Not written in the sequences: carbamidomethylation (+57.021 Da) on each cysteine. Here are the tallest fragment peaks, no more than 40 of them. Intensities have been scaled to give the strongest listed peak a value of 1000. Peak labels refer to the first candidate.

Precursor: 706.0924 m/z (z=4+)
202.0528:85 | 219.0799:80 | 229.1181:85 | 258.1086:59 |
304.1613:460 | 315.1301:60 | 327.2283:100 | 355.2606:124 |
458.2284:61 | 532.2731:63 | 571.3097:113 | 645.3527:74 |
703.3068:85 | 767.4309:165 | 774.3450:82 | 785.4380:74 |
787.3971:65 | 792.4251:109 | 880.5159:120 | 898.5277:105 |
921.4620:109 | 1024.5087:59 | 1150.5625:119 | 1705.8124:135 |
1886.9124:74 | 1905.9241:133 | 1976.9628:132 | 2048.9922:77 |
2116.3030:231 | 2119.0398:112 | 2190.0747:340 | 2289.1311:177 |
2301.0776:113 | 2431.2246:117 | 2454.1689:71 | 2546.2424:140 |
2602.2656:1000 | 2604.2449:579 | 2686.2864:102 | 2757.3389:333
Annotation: 219.0799 b2, 258.1086 internal DAA, 304.1613 y2, 315.1301 internal GDAA, 532.2731 y4, 645.3527 y5, 703.3068 b8, 774.3450 b9, 792.4251 y6, 1024.5087 y19++, 1705.8124 y15, 1905.9241 y17, 1976.9628 y18, 2119.0398 y20, 2190.0747 y21, 2289.1311 y22, 2431.2246 y24, 2546.2424 y25
Putative IDs:
* AM(ox)GDAAVAAAASIGYIGVGTVEFLLDER and a potassium ion in place of a proton (+37.956 Da), position not fixed by the fragments, probability 90%

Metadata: Species sampled: Arabidopsis thaliana. Experimental condition: strain: Col-0; material: root; treatment: biotin 150 µM, 1 h; extract: streptavidin pull-down of biotinylated proteins. The digesting enzyme was trypsin. These spectra were measured on Q Exactive HF. Where isotope peaks gave a fragment's charge, it was converted to its singly charged m/z.